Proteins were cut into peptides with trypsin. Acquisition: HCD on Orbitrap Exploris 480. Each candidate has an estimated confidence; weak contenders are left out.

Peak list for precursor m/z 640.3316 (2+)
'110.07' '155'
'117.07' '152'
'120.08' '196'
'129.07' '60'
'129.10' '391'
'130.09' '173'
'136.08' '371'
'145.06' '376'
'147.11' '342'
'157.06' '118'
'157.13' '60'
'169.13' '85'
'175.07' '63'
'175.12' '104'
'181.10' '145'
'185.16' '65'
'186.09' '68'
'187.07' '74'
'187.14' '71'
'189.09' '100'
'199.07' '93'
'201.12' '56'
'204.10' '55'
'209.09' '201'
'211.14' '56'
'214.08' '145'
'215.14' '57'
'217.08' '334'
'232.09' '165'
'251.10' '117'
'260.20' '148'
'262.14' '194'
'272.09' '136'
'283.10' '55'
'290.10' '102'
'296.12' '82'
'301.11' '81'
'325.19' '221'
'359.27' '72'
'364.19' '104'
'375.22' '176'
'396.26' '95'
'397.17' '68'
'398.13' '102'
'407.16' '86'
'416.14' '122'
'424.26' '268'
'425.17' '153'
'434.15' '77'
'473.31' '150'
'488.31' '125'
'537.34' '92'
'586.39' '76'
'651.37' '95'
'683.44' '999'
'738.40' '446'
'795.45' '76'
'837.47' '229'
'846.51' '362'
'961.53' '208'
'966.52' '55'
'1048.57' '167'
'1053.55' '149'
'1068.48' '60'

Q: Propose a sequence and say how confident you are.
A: SGSSDYPLNVLK (confidence 0.99)

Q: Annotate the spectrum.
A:
117.07: a2
129.10: y1-H2O
130.09: y1-NH3
136.08: immonium Y
145.06: b2
147.11: y1
157.06: internal-SS-H2O
175.07: internal-SS
204.10: a3
211.14: internal-PL
214.08: b3-H2O
232.09: b3
260.20: y2
272.09: internal-SSD-H2O
290.10: internal-SSD
301.11: b4-H2O
325.19: internal-PLN
359.27: y3
416.14: b5-H2O
424.26: internal-PLNV
434.15: b5
473.31: y4
537.34: internal-PLNVL
586.39: y5
683.44: y6
846.51: y7
961.53: y8
1048.57: y9